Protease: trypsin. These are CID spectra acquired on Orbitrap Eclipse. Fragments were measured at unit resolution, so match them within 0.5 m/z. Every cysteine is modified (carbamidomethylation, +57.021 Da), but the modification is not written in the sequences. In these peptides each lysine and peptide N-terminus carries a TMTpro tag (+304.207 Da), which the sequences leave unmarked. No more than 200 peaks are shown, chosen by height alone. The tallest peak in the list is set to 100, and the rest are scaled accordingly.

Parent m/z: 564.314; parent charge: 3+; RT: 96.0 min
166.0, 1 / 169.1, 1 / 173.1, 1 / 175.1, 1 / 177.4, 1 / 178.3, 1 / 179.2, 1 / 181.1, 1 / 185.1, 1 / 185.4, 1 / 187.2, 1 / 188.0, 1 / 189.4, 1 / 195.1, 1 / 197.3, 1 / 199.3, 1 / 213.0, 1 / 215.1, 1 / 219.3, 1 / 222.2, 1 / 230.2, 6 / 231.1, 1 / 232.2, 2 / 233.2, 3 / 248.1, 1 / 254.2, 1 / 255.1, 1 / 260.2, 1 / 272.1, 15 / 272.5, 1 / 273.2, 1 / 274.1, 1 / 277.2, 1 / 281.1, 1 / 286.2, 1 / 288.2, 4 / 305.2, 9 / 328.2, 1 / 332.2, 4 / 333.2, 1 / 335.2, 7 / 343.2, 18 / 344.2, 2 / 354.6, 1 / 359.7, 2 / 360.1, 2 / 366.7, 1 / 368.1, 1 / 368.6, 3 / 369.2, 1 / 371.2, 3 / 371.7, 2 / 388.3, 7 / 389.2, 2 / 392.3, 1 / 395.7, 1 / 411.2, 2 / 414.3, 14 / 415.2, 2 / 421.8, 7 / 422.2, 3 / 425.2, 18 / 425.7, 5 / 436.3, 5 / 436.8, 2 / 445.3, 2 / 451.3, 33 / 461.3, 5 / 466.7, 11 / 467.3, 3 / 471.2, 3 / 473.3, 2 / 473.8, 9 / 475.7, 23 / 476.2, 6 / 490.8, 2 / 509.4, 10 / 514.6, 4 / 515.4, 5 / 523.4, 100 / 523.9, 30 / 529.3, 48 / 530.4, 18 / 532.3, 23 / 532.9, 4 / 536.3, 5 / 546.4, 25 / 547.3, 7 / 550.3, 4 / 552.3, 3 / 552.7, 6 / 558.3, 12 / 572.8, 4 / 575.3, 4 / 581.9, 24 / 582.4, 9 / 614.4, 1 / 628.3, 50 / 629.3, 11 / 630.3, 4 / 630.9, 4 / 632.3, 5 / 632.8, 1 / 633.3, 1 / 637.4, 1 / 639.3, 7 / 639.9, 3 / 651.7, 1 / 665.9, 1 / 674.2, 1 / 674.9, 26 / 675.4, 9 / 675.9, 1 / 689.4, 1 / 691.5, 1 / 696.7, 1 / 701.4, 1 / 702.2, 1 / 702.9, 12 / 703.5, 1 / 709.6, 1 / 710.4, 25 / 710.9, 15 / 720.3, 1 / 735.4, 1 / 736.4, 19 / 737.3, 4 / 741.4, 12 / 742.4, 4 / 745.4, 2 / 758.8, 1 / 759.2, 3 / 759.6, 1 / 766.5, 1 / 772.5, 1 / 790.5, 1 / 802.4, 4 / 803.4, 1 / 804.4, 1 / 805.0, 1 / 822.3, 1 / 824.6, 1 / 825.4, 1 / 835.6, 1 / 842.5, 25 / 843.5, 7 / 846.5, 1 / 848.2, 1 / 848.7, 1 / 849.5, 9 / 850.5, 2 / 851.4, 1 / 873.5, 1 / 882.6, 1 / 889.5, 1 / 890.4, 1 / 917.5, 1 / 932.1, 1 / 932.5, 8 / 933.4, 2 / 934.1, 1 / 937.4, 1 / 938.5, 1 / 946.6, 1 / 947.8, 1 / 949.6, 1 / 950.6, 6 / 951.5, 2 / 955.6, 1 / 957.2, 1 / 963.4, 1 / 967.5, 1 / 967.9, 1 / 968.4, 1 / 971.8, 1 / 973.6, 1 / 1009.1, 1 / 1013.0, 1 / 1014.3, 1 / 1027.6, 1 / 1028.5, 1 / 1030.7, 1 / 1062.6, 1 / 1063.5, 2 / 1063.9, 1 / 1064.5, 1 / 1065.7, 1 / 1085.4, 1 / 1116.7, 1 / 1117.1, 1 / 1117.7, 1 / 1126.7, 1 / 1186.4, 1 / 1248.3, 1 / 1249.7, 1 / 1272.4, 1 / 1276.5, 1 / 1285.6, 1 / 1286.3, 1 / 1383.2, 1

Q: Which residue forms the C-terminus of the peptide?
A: Arginine, symbol R.

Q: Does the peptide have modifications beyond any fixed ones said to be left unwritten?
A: No modification to report.

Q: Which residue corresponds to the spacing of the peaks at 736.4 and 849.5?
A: The separation is 113.1, consistent with leucine or isoleucine (L/I) at residue mass 113.1.

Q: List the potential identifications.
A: MNWLTIVDAAPR
How sure: near certain

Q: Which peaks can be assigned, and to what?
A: 272.1 (y_2) | 343.2 (y_3) | 414.3 (y_4) | 529.3 (y_5) | 741.4 (y_7) | 371.2 (y_7++) | 842.5 (y_8) | 421.8 (y_8++) | 436.3 (b_1) | 550.3 (b_2) | 736.4 (b_3) | 849.5 (b_4) | 425.2 (b_4++) | 950.6 (b_5) | 475.7 (b_5++) | 581.9 (b_7++) | 639.3 (b_8++) | 674.9 (b_9++) | 710.4 (b_10++) | 932.5 (b_5-H2O) | 523.4 (b_6-H2O++) | 572.8 (b_7-H2O++) | 532.3 (b_2-H2O or b_6++) | 628.3 (y_6 or y_11++) | 558.3 (prec-H2O+++) | 415.2 (y_4 isotope) | 530.4 (y_5 isotope) | 737.3 (b_3 isotope) | 742.4 (y_7 isotope) | 843.5 (y_8 isotope) | 850.5 (b_4 isotope) | 951.5 (b_5 isotope)